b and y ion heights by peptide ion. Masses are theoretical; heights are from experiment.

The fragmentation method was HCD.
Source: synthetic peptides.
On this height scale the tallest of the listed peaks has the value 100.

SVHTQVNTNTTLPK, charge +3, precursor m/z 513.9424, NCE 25
147.113,11 = y1
187.108,9 = b2
244.166,100 = y2
277.140,16 = b5(2+)
280.176,4 = y5(2+)
324.167,16 = b3
326.674,16 = b6(2+)
337.198,2 = y6(2+)
357.250,20 = y3
383.696,24 = b7(2+)
387.721,16 = y7(2+)
425.214,27 = b4
434.220,29 = b8(2+)
444.743,7 = y8(2+)
458.297,36 = y4
491.241,7 = b9(2+)
541.765,11 = b10(2+)
553.273,84 = b5
559.345,67 = y5
652.341,53 = b6
673.388,56 = y6
677.360,4 = y12(2+)
766.384,33 = b7
774.436,49 = y7
867.432,7 = b8
888.479,27 = y8
981.475,2 = b9

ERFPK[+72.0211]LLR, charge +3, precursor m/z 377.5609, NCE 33
175.119,100 = y1
286.151,27 = b2
288.203,53 = y2
349.732,5 = y5(2+)
401.287,84 = y3
433.219,16 = b3
501.316,4 = y7(2+)
601.403,24 = y4
730.388,6 = b5

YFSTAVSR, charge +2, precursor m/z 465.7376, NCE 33
175.119,19 = y1
262.151,4 = y2
311.139,9 = b2
361.219,6 = y3
432.257,11 = y4
533.304,15 = y5
620.336,100 = y6
767.405,25 = y7

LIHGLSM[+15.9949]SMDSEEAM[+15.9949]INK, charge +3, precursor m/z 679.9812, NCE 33
147.113,65 = y1
227.175,28 = b2
261.156,91 = y2
361.181,26 = y6(2+)
364.234,52 = b3
374.240,45 = y3
384.707,16 = b7(2+)
421.256,35 = b4
428.223,25 = b8(2+)
521.275,35 = y4
534.340,50 = b5
592.312,56 = y5
621.372,23 = b6
721.355,97 = y6
768.407,27 = b7
850.398,24 = y7
855.439,83 = b8
937.430,62 = y8
1052.456,100 = y9
1101.507,22 = b10

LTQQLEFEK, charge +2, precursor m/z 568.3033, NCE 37
147.113,60 = y1
215.139,39 = b2
276.155,43 = y2
343.198,4 = b3
423.224,100 = y3
471.256,13 = b4
552.266,66 = y4
665.350,72 = y5
793.409,39 = y6
921.468,21 = y7
1022.515,28 = y8

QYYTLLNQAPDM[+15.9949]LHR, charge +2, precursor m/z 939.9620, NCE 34
175.119,97 = y1
292.129,81 = b2
312.178,20 = y2
425.262,15 = y3
455.193,40 = b3
556.240,10 = b4
572.297,44 = y4
669.324,14 = b5
784.377,100 = y6
855.414,70 = y7
983.473,43 = y8
1097.516,74 = y9
1210.600,63 = y10
1323.684,18 = y11
1424.731,22 = y12

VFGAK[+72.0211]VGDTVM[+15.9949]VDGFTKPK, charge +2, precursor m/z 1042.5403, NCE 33
147.113,4 = y1
244.166,2 = y2
247.144,3 = b2
304.166,99 = b3
375.203,100 = b4
575.319,39 = b5
674.387,4 = b6
1046.552,1 = b10
1509.762,28 = y14
1709.878,3 = y15

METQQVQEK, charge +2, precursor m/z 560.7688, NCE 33
147.113,9 = y1
261.090,55 = b2
276.155,14 = y2
362.138,8 = b3
404.214,30 = y3
430.727,7 = y7(2+)
503.282,34 = y4
631.341,34 = y5
759.400,21 = y6
860.447,100 = y7
989.490,36 = y8

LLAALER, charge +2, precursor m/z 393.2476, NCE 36
175.119,46 = y1
227.175,14 = b2
298.213,2 = b3
304.162,5 = y2
417.246,10 = y3
488.283,23 = y4
559.320,100 = y5
672.404,22 = y6